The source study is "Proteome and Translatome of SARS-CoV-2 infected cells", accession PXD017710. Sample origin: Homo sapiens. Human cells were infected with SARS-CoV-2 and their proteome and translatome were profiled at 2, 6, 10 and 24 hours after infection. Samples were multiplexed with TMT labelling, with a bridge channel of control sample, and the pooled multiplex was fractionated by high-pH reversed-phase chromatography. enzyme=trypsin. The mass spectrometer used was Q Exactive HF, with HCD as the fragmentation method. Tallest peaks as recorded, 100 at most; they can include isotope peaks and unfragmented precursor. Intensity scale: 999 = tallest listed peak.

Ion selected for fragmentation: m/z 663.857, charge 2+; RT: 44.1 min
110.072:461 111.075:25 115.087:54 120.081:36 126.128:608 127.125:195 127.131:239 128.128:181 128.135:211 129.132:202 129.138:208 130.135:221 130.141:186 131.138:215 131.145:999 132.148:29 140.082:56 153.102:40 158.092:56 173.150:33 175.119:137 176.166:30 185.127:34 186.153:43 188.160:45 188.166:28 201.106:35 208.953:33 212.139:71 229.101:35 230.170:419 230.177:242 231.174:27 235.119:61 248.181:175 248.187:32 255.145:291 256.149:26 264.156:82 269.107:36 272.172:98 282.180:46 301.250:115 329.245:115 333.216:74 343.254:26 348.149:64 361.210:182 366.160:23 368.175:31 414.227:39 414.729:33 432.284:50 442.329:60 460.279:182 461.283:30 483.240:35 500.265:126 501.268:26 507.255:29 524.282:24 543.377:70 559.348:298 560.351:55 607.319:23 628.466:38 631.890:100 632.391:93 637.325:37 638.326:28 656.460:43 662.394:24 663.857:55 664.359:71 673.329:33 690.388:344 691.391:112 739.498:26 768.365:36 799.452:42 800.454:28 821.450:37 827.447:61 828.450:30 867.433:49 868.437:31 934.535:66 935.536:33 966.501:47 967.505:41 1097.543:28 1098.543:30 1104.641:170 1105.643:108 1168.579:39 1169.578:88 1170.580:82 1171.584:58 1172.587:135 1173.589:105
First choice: (+229.16)-MVVMHPMPR (99%)
Cleavages seen: 7 of 8
From protein: Multifunctional protein CAD (CAD, P27708)
Position in protein: 2179-2187
Observed mass: 1325.699 Da
Interpreted peaks: reporter 131.145, reporter 126.128, imm(H) 110.072, whole tag 230.170, b4 690.388, b3 559.348, y2-NH3 255.145, reporter 127.131, reporter 130.135, reporter 131.138, reporter 128.135, reporter 129.138, reporter 129.132, reporter 127.125, reporter 130.141, b1 361.210, b2 460.279, reporter 128.128, y1 175.119, y4 500.265, b4 13C 691.391, y2 272.172, a1 333.216, precursor 2+ 13C 664.359, b5 827.447, internal-HP 235.119, y1-NH3 158.092, b3 13C 560.351, precursor 2+ 663.857, a2 432.284, y7 867.433, y8 966.501, a5 799.452, y8 13C 967.505, b5 2+ 414.227, y5 637.325, y6 768.365, internal-MH 269.107, internal-PM 229.101, internal-PM-CO 201.106, y4-NH3 483.240, b5 2+ 13C 414.729, y7 13C 868.437, internal-VMH 368.175, b2 13C 461.283, b5 13C 828.450, reporter 13C 132.148, y5 13C 638.326, a5 13C 800.454, whole tag 13C 231.174, y2-NH3 13C 256.149, y4 13C 501.268, imm(H) 13C 111.075, a4 662.394, internal-MHP 366.160